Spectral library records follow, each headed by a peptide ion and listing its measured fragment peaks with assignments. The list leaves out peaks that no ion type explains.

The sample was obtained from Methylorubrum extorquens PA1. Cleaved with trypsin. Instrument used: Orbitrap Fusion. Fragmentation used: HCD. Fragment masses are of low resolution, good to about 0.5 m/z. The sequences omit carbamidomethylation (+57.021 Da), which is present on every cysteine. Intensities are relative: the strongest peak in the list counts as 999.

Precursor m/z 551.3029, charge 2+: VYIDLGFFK
120.3	23	imm. F
129.2	29	y1-H2O
136.1	639	imm. Y
147.1	29	y1
235.1	999	a2
263.1	388	b2
277.0	26	y2-NH3
294.1	145	y2
441.2	57	y3
498.4	128	y4
499.2	28	y4+i
611.4	284	y5
612.4	61	y5+i
726.5	344	y6
727.6	47	y6+i
839.5	589	y7
840.6	187	y7+i
1002.5	158	y8
1003.7	38	y8+i
Probability: 99%

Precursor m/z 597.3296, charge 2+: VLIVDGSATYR
175.1	77	y1
185.2	767	a2
213.3	999	b2
326.1	251	b3
510.4	223	y4
654.4	440	y6
769.5	727	y7
770.5	160	y7+i
868.4	525	y8
869.3	164	y8+i
981.7	443	y9
982.6	121	y9+i
Probability: 99%

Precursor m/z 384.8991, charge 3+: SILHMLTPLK
110.3	96	imm. H
129.1	200	y1-H2O
147.2	256	y1
173.2	999	a2
183.1	89	b2-H2O
201.1	62	b2
260.1	73	y2
357.1	312	y3
358.2	83	y3+i
420.4	365	y7^2
458.2	69	y4
571.4	60	y5
702.5	190	y6
Probability: 99%